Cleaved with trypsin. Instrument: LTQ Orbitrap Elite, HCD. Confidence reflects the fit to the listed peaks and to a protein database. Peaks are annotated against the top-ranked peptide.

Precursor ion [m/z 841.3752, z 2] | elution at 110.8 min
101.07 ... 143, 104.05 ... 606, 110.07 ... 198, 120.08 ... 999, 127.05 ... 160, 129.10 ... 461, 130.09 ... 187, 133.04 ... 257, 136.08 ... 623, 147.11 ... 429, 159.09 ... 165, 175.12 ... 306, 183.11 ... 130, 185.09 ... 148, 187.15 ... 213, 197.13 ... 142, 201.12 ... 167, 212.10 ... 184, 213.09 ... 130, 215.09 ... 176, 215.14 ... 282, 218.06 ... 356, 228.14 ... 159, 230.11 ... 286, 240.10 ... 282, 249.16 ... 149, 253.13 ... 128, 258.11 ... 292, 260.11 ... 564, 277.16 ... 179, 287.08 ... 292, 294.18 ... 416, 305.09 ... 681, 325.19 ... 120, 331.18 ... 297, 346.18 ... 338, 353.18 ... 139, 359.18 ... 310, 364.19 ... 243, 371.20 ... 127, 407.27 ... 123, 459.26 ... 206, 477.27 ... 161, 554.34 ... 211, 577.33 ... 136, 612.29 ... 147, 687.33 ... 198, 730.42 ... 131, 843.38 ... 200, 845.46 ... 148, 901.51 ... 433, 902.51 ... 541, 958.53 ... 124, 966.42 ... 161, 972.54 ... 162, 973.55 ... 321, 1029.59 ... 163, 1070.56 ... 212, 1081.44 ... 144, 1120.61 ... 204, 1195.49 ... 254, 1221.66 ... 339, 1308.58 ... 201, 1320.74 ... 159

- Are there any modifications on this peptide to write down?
  Affirmative: carbamidomethylation on C1 and carbamidomethylation on C5.

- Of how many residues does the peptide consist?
  Its length is 14 residues.

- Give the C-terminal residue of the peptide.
  K (lysine).

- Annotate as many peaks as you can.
  y1 +K: 147.11
y2 +F: 294.18
y3 +I: 407.27
y4 +F: 554.34
y9: 1070.56
b2 +C(cam)G: 218.06
b3 +S: 305.09
y1-H2O: 129.10
y1-NH3: 130.09
y2-NH3: 277.16
b3-H2O: 287.08
a1: 133.04
imm. F: 120.08

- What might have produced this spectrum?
  C(cam)GSFC(cam)STNDVFIFK [99%]

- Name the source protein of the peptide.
  Uncharacterized protein (CAALFM_C105660CA, A0A1D8PDK7), residues 913 to 926.

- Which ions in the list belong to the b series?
  b2 and b3.